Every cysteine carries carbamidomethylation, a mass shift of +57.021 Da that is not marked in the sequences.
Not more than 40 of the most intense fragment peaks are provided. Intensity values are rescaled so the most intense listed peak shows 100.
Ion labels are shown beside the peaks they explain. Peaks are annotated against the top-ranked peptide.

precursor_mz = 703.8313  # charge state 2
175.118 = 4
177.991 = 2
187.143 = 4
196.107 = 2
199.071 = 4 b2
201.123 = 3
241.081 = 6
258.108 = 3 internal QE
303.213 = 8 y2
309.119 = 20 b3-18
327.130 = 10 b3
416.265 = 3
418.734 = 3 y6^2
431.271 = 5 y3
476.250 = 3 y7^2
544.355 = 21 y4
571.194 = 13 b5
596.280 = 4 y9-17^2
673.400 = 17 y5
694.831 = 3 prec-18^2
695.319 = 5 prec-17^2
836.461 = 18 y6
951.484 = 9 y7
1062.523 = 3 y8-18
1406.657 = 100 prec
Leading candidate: [Gln->pyro-Glu]-QSQEDYEIQRK
Probability correct: 0.99
Mods: cyclisation to pyroglutamate on the N-terminus
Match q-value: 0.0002
Protein's organism: Caenorhabditis elegans
Order taken from the database: Q1-S2, R10-K11

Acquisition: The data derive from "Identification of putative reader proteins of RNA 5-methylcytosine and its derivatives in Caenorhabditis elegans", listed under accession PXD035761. Species of origin: Caenorhabditis elegans. Experimental condition: material: whole worm lysate, RNA bait pulldown; time: gravid adult; medium: NGM plates with E. coli HB101. Protease: trypsin. Acquired on Q Exactive. These are deconvoluted peaks, so an ion of higher charge, the precursor included, can appear at its 1+ m/z.